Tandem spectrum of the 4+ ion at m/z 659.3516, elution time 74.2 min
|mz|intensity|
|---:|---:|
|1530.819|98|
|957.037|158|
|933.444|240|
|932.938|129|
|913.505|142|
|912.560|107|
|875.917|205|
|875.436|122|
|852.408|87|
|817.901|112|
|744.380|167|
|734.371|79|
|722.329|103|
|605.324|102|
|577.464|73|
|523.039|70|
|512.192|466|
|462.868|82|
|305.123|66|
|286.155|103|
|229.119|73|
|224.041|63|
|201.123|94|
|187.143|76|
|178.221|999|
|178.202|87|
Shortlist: {"HMDQPLPTAIGLYKNHPLYALK[GG]": 0.40, "HMDQPLPTAIGLYK[GG]NHPLYALK": 0.20}
Peak annotations for the first candidate:
305.12	b5++
512.19	b4
722.33	b6
957.04	y16++

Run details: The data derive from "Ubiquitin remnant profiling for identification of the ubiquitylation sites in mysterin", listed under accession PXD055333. The sample was sourced from Homo sapiens. Sample conditions: strain: HEK293T; material: cells; genotype: mysterin RING finger mutant (H4014N) overexpression; extract: K-ε-GG ubiquitin remnant peptide enrichment. Enzyme used for proteolysis: trypsin. The peptide ions were fragmented by HCD; the mass spectrometer was Orbitrap Fusion Lumos.